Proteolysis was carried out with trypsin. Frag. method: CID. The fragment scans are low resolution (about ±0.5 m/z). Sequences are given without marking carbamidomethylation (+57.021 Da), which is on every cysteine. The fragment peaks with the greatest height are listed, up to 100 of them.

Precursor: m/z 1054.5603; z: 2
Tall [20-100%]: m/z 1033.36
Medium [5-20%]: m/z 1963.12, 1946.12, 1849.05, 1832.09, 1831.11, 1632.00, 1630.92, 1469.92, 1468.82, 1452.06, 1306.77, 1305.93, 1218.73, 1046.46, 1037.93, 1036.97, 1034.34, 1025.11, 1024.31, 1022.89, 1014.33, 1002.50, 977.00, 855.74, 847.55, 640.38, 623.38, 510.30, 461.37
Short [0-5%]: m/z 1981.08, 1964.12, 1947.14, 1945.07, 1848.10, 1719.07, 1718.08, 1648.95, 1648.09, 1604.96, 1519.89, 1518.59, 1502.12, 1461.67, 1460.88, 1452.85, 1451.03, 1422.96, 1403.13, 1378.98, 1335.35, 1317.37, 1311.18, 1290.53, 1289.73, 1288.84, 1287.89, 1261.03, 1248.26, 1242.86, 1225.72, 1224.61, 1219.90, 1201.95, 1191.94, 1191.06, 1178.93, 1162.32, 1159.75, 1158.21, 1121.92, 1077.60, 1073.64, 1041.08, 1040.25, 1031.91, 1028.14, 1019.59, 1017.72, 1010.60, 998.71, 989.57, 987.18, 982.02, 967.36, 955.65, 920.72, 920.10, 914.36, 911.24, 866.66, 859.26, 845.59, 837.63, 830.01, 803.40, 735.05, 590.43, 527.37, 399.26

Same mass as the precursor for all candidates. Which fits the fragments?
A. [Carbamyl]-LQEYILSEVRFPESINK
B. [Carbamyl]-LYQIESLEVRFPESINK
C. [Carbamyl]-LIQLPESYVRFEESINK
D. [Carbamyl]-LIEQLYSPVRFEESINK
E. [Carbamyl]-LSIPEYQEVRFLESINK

[Carbamyl]-LIEQLYSPVRFEESINK, option D. Matches (b and y ions) = 11 for A, 8 for B, 13 for C, 21 for D and 6 for E.

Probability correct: 0.85
Peak annotations: [(461.37, "y4"), (590.43, "y5"), (1218.73, "y10"), (1305.93, "y11"), (1468.82, "y12"), (855.74, "y14^2"), (977.00, "y16^2"), (399.26, "b3"), (527.37, "b4"), (640.38, "b5"), (1242.86, "b10"), (1848.10, "b15"), (510.30, "b4-17"), (623.38, "b5-17"), (1225.72, "b10-17"), (1630.92, "b13-17"), (1945.07, "b16-17"), (1219.90, "y10 isotope"), (1306.77, "y11 isotope"), (1469.92, "y12 isotope"), (1632.00, "b13-17 isotope")]